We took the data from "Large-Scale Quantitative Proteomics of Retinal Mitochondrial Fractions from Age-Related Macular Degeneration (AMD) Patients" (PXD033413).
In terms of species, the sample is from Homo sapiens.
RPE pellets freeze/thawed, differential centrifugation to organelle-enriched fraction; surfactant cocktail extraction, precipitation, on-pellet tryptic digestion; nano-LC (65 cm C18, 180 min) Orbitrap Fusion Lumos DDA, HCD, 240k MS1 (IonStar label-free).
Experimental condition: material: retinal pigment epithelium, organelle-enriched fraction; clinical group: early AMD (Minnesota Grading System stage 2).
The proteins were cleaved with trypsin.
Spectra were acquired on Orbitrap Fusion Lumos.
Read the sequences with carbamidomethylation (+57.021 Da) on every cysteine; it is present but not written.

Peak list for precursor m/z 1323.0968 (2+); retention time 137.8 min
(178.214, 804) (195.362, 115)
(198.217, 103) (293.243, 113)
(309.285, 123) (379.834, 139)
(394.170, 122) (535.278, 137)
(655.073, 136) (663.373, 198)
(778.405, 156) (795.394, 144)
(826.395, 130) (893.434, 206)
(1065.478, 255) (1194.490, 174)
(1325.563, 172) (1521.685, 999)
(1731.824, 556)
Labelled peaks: 663.37: y(5), 778.41: y(6), 893.43: y(7), 1065.48: y(9), 1325.56: y(11), 1521.69: y(13), 1731.82: y(15), 394.17: b(3)-H2O
Proposed peptide: YTFCPTGSPIPVMEGDDDIEVFR
Certainty: strong
PTMs: only the fixed ones; Chemical formula: C117H173N27O39S2; Monoisotopic mass: 2644.1825 Da; Precursor error: -1.3 ppm; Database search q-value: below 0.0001; Protein's organism: Homo sapiens; Neutral mass: 2644.179 Da